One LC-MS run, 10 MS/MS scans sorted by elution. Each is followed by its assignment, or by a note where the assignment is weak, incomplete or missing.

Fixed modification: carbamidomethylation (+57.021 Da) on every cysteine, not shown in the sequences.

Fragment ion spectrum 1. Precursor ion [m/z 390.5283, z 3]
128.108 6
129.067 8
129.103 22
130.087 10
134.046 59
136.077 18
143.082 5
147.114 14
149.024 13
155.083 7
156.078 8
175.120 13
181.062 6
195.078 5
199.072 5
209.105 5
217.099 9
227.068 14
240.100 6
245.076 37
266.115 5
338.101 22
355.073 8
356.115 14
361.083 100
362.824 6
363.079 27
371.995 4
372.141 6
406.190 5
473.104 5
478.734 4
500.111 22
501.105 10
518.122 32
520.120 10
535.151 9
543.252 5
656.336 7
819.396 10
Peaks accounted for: 175.120 y1, 406.190 y3, 543.252 y4, 656.336 y5, 819.396 y6, 478.734 y7 2+, 143.082 b2, 136.077 imm(Y)
Call: AAAHYLHCAR
Chance of being right: 0.90
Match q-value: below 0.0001 | From protein: Maestro heat-like repeat-containing protein family member 1 (A0A8R2LUN3)

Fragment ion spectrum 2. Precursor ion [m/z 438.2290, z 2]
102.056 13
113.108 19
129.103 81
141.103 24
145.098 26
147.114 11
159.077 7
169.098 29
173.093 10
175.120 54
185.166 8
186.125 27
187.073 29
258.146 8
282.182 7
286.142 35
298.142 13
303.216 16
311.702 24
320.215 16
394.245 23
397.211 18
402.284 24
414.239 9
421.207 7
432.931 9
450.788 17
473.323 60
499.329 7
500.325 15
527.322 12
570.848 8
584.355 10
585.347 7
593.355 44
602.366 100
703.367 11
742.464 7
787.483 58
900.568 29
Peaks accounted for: 147.114 y1, 703.367 y6, 173.093 b2, 129.103 y1-H2O, 145.098 a2, 102.056 imm(E)
Call: TAEENAIK
Chance of being right: 0.90
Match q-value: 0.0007 | From protein: Staphylococcal nuclease domain-containing protein 1 (Tudor-SN, D9N4J4)

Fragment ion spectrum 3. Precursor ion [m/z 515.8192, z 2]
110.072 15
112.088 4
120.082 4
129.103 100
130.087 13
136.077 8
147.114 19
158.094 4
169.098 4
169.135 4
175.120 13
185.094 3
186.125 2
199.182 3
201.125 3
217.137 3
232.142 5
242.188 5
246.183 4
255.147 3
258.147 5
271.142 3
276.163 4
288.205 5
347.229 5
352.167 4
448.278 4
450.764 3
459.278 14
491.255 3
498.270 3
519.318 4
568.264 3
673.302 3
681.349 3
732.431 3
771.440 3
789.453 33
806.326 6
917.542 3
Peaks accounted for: 147.114 y1, 246.183 y2, 347.229 y3, 448.278 y4, 519.318 y5, 732.431 y7, 789.453 y8, 917.542 y9, 459.278 y9 2+, 242.188 b2, 129.103 y1-H2O, 130.087 y1-NH3, 771.440 y8-H2O, 450.764 y9-NH3 2+, 271.142 internal GNV
Call: LKGNVATTVK
Chance of being right: 0.99
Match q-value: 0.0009 | From protein: Carboxylic ester hydrolase (A0A8R2AXK6)

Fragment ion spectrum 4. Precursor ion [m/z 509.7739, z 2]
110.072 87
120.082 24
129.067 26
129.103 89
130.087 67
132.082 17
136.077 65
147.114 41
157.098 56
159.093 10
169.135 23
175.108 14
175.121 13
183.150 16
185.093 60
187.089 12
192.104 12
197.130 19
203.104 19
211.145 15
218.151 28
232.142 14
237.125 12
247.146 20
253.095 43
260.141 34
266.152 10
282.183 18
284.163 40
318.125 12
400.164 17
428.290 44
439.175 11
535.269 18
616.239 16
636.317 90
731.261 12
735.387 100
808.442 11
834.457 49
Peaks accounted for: 175.121 y1, 535.269 y4, 636.317 y5, 735.387 y6, 834.457 y7, 185.093 b2, 284.163 b3, 318.125 y2-NH3, 266.152 b3-H2O, 157.098 a2
Call: SPVVTTVCR
Chance of being right: 0.99
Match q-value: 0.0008 | From protein: Fumarylacetoacetase (693082, Q2F699)

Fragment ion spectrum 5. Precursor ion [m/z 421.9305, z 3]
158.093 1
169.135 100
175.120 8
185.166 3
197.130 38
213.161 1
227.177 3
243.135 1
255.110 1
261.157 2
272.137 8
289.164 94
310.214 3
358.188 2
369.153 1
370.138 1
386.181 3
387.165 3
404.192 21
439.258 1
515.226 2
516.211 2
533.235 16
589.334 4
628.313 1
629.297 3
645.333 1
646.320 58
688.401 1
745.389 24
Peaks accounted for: none made
Call: AATPPEIVKPLK
Chance of being right: 0.60

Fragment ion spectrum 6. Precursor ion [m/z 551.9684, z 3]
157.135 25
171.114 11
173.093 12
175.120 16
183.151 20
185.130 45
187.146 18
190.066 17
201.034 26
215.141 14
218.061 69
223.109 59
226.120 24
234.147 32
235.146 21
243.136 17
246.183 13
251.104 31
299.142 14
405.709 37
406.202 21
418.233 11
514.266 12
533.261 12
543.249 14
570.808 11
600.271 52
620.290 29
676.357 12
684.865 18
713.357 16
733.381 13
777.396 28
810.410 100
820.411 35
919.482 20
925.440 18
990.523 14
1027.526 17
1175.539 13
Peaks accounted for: 234.147 y2, 1027.526 y8, 514.266 y8 2+, 570.808 y9 2+, 684.865 y11 2+, 173.093 b2, 676.357 y11-NH3 2+
Call: ATLEVIHLREEESK
Chance of being right: 0.90
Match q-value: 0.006
Probably co-isolated: GCVYSYDPIGHCAR [z=3] - 175.120 y1, 218.061 b2, 543.249 y4, 600.271 y5, 713.357 y6, 810.410 y7, 925.440 y8, 1175.539 y10

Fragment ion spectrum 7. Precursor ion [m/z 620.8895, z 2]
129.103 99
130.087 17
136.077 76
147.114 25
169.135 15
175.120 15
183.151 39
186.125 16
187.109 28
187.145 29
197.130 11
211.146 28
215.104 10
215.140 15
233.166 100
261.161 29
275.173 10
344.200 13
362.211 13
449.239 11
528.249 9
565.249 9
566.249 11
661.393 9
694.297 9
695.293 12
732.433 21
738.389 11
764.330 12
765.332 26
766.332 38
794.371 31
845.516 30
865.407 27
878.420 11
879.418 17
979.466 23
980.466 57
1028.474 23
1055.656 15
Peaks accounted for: 147.114 y1, 362.211 y3, 449.239 y4, 661.393 y6, 732.433 y7, 845.516 y8, 1055.656 y10, 186.125 b2, 129.103 y1-H2O, 130.087 y1-NH3
Call: GKPIIALVSNTK
Chance of being right: 0.90
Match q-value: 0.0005 | From protein: Acetyl-CoA hydrolase (A0A8R2AN42)

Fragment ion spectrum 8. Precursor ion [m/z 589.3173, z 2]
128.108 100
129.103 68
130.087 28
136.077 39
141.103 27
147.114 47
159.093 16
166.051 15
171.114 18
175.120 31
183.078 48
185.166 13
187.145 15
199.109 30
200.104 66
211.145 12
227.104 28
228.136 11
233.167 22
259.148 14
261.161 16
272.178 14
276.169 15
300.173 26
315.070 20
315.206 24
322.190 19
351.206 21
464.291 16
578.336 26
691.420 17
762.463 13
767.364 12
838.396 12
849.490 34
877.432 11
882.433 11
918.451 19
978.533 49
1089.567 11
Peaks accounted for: 147.114 y1, 351.206 y3, 464.291 y4, 578.336 y5, 691.420 y6, 762.463 y7, 849.490 y8, 978.533 y9, 200.104 b2, 129.103 y1-H2O, 130.087 y1-NH3, 1089.567 y10-NH3, 183.078 b2-NH3
Call: AQESAINLGFK
Chance of being right: 0.99
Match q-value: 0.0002 | From protein: Rhodanese domain-containing protein (A0A8R1WN73)

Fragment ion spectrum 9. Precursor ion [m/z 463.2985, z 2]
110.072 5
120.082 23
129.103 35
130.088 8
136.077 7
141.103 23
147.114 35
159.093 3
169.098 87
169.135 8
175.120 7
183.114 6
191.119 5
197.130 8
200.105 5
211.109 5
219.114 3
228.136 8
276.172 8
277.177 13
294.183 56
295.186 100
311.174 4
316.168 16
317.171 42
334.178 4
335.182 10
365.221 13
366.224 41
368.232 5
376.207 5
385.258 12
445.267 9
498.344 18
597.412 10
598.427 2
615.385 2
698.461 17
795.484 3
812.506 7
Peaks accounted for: 175.120 y1, 385.258 y3, 498.344 y4, 597.412 y5, 698.461 y6, 812.506 y7, 228.136 b2, 368.232 y3-NH3, 795.484 y7-NH3, 211.109 b2-NH3, 311.174 b3-H2O
Call: LNTVLPLR
Chance of being right: 0.90
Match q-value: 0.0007 | From protein: Probable Ufm1-specific protease 2 (A0A8R2LZN5)

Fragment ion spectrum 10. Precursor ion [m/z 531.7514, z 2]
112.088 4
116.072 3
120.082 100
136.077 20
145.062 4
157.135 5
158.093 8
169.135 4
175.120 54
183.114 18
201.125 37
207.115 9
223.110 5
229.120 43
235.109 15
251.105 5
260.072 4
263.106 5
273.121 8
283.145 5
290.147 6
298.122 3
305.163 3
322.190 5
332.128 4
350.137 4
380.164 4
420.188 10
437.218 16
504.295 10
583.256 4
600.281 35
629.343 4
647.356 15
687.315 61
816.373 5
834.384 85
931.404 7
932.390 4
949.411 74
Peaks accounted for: 175.120 y1, 290.147 y2, 437.218 y3, 600.281 y4, 687.315 y5, 834.384 y6, 949.411 y7, 229.120 b2, 158.093 y1-NH3, 273.121 y2-NH3, 420.188 y3-NH3, 583.256 y4-NH3, 816.373 y6-H2O, 931.404 y7-H2O, 932.390 y7-NH3, 201.125 a2, 207.115 internal FS-CO, 223.110 internal SY-CO, 235.109 internal FS, 251.105 internal SY, 263.106 internal DF, 332.128 internal DFS-H2O, 350.137 internal DFS, 112.088 imm(R-NH3), 120.082 imm(F), 136.077 imm(Y)
Call: IDFSYFDR
Chance of being right: 0.99
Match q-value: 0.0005

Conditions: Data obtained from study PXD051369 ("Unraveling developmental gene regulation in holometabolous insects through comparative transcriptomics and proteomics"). Origin (species): Bombyx mori. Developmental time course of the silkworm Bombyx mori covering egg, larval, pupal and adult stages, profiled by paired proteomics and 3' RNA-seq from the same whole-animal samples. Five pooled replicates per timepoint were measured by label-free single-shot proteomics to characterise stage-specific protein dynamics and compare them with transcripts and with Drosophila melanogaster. Conditions of this sample: material: whole animal; time: egg, freshly laid (white); stage: egg. Proteins were digested with trypsin. Instrument = Orbitrap Exploris 480; fragmentation = HCD.